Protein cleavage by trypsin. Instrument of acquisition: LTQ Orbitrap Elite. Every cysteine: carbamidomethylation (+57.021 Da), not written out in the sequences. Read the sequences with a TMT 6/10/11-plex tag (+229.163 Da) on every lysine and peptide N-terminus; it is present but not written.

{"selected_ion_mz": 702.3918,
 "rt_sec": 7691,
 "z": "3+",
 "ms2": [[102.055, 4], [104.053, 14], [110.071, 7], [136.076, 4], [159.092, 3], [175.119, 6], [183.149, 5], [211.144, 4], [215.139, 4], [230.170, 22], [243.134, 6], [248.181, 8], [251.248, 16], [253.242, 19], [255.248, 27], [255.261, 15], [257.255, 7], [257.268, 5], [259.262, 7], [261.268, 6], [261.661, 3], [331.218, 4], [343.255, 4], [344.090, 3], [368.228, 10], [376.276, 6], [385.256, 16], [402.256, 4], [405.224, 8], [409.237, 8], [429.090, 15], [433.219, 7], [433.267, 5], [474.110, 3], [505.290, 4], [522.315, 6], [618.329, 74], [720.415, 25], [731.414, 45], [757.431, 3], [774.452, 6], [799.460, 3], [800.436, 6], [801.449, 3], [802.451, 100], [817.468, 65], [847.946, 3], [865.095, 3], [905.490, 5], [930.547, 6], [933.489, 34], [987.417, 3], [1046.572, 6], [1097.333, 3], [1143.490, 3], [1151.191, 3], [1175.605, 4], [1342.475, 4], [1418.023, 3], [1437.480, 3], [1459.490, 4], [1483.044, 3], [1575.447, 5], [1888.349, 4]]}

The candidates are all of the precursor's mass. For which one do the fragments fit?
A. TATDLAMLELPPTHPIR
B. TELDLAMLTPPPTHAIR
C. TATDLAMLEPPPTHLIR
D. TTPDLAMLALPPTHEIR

Best fit: A
Count of matched b and y ions: 15 for A, 3 for B, 10 for C and 4 for D.

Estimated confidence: 99%
Annotation:
175.119	y(1)
385.256	y(3)
522.315	y(4)
261.661	y(4)(2+)
720.415	y(6)
817.468	y(7)
409.237	y(7)(2+)
930.547	y(8)
331.218	b(1)
402.256	b(2)
618.329	b(4)
731.414	b(5)
802.451	b(6)
933.489	b(7)
1046.572	b(8)
368.228	y(3)-NH3
505.290	y(4)-NH3
799.460	y(7)-H2O
800.436	y(7)-NH3
774.452	a(6)
905.490	a(7)
183.149	LP-CO internal
211.144	LP internal
215.139	LE-CO internal
243.134	LE internal
433.219	PPTH internal
102.055	E immonium
104.053	M immonium
110.071	H immonium
230.170	whole tag